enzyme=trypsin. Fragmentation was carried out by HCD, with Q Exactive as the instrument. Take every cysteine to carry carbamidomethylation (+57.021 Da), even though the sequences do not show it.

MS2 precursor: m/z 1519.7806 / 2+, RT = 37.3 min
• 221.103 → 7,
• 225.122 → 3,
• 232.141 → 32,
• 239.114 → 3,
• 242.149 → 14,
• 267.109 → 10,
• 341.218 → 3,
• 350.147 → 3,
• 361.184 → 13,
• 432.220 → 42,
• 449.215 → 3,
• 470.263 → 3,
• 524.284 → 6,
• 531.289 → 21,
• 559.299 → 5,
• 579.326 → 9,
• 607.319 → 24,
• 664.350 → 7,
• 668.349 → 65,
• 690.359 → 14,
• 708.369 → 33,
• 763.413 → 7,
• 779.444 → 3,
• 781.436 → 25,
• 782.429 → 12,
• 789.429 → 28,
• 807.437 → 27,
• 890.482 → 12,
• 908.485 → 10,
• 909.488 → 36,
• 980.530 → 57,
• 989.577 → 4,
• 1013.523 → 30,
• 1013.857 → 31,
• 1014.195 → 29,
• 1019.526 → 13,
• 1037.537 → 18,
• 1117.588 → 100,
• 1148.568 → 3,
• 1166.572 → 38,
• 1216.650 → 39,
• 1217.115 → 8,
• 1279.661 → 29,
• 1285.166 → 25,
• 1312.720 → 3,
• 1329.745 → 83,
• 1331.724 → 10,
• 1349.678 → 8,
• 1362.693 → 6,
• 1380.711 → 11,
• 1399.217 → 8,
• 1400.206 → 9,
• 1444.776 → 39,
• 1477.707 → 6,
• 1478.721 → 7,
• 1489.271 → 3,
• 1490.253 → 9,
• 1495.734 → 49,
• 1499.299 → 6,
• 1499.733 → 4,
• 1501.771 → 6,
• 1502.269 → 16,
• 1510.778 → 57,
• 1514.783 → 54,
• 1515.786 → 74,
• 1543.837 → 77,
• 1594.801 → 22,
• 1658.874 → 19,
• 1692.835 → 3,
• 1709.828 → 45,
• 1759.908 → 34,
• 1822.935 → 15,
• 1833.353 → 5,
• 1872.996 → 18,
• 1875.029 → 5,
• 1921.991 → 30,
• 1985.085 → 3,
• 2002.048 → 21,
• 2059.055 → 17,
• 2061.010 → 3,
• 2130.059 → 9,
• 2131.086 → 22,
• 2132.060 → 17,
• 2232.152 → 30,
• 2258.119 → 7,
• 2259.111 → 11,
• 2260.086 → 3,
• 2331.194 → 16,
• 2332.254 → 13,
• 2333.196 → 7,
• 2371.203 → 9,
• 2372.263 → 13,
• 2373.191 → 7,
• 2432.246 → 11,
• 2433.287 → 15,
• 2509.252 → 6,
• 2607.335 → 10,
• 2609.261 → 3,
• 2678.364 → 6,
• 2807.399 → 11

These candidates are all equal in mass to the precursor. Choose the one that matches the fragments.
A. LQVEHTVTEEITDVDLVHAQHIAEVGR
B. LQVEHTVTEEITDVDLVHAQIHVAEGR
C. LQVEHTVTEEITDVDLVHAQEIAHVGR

B (LQVEHTVTEEITDVDLVHAQIHVAEGR). Matched b and y ions by option: 41 for A, 47 for B and 40 for C.

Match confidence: 99%
Explained peaks: 232.141 is y2; 361.184 is y3; 432.220 is y4; 531.289 is y5; 668.349 is y6; 781.436 is y7; 909.488 is y8; 980.530 is y9; 1117.588 is y10; 1216.650 is y11; 1329.745 is y12; 1444.776 is y13; 1543.837 is y14; 1658.874 is y15; 1759.908 is y16; 1872.996 is y17; 2002.048 is y18; 2131.086 is y19; 2232.152 is y20; 2331.194 is y21; 2432.246 is y22; 1285.166 is y23^2; 1349.678 is y24^2; 1399.217 is y25^2; 242.149 is b2; 341.218 is b3; 470.263 is b4; 607.319 is b5; 708.369 is b6; 807.437 is b7; 908.485 is b8; 1037.537 is b9; 1166.572 is b10; 1279.661 is b11; 1380.711 is b12; 1495.734 is b13; 1594.801 is b14; 1709.828 is b15; 1822.935 is b16; 1921.991 is b17; 2059.055 is b18; 2130.059 is b19; 2258.119 is b20; 2371.203 is b21; 2607.335 is b23; 2678.364 is b24; 2807.399 is b25; 763.413 is y7-H2O; 1312.720 is y12-NH3; 225.122 is b2-NH3; 690.359 is b6-H2O; 789.429 is b7-H2O; 890.482 is b8-H2O; 1019.526 is b9-H2O; 1148.568 is b10-H2O; 1362.693 is b12-H2O; 1477.707 is b13-H2O; 1478.721 is b13-NH3; 579.326 is a5; 779.444 is a7; 1510.778 is p-H2O^2; 221.103 is internal HT-H2O; 239.114 is internal HT; 267.109 is internal EH; 2259.111 is b20 13C